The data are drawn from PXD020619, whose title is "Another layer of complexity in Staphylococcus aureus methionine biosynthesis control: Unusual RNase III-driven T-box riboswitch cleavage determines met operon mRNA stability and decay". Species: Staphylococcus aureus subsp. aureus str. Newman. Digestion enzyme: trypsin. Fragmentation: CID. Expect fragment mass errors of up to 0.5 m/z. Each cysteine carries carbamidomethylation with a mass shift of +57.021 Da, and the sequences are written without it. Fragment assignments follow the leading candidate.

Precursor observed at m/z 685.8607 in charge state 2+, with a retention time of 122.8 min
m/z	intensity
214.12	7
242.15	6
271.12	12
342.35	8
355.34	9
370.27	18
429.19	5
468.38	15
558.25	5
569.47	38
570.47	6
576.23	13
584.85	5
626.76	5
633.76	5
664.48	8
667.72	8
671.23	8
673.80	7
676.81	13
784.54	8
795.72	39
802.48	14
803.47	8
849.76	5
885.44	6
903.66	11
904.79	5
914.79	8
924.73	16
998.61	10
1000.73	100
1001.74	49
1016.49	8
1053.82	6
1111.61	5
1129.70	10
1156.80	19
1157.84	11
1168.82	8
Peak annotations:
  242.15 y2
  355.34 y3
  429.19 b4-H2O
  468.38 y4
  558.25 b5-H2O
  569.47 y5
  570.47 y5+i
  576.23 b5
  664.48 y6-H2O
  671.23 b6-H2O
  676.81 parent-H2O(2+)
  784.54 b7-H2O
  795.72 y7
  802.48 b7
  803.47 b7+i
  885.44 b8-H2O
  903.66 b8
  904.79 b8+i
  924.73 y8
  998.61 b9-H2O
  1016.49 b9
  1053.82 y9
  1111.61 b10-H2O
  1129.70 b10
  1168.82 y10
Ranked matches:
  SDDEELLTLLSK(+8): near certain, 99%
Mass error: +0.0 ppm; Explained intensity: 51%; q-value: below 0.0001; From protein: Porphobilinogen deaminase (hemC, A6QHK4); Location: 206-217; Order taken from the database: S1-D2, S11-K12